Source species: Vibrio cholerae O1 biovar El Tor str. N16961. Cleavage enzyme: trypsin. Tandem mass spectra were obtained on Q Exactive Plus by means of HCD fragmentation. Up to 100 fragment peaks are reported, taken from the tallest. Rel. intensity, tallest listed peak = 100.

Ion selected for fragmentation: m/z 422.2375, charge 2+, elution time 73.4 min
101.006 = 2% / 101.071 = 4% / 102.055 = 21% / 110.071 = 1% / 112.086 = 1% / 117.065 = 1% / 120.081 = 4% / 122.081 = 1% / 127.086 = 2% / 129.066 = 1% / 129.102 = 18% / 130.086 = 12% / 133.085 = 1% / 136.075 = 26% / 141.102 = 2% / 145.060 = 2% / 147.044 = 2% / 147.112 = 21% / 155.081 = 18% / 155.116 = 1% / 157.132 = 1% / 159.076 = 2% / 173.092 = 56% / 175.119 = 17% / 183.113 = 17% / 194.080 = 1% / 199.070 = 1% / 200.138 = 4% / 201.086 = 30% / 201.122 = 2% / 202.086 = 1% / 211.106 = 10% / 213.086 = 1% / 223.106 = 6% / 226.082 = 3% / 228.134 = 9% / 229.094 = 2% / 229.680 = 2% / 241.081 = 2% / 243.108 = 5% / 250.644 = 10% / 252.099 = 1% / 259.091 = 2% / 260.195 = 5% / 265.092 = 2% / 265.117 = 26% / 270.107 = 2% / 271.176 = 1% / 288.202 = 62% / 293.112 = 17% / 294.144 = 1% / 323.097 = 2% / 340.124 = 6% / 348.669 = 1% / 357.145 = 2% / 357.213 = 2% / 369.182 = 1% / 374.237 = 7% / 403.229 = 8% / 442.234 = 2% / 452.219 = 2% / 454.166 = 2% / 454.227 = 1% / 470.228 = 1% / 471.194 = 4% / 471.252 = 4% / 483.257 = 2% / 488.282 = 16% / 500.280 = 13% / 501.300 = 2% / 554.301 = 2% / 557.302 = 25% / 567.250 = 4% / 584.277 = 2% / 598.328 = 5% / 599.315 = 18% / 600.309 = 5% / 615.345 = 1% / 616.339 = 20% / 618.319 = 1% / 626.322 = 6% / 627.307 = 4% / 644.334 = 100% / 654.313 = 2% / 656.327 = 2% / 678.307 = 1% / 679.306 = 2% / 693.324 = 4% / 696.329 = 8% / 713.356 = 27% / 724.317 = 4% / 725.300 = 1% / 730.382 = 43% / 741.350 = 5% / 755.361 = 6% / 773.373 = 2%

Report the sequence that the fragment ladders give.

Since the precursor at m/z 422.2375 has charge 2+, its neutral mass is 842.460 Da.

From the C-terminus, the y series, with water plus one proton (19.018) as its origin:
y1 147.112: +128.094 = K
y2 260.195: +113.083 = L/I
y3 374.237: +114.042 = N
y4 488.282: +114.045 = N
y5 616.339: +128.057 = Q
y6 730.382: +114.043 = N
Step from the last y ion to MH+: 113.09 = L/I

b-ion series, N-terminus onward, starting at 1.007 (a proton):
b2 228.134: +227.127 = perhaps A + R, or L/I + N, or Q + V (order unknown)
b4 470.228: +242.094 = perhaps N + Q (order unknown)
b5 584.277: +114.049 = N
How far from the last b ion to MH+ minus water? 241.18 = perhaps K + L/I (order unknown)

With a calculated mass of 842.461 Da, LNQNNLK is the matched peptide. The ladders do not distinguish L from I.

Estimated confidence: almost certain, 99%
Labelled peaks:
imm. Q	101.071
y1-18	129.102
y1-17	130.086
y1	147.112
a2	200.138
b2-17	211.106
b2	228.134
y2	260.195
y3-17	357.213
y3	374.237
b4-18	452.219
b4	470.228
int NQNN	471.194
y4-17	471.252
y4	488.282
b5-17	567.250
b5	584.277
y5-17	599.315
y5	616.339
y6-17	713.356
y6	730.382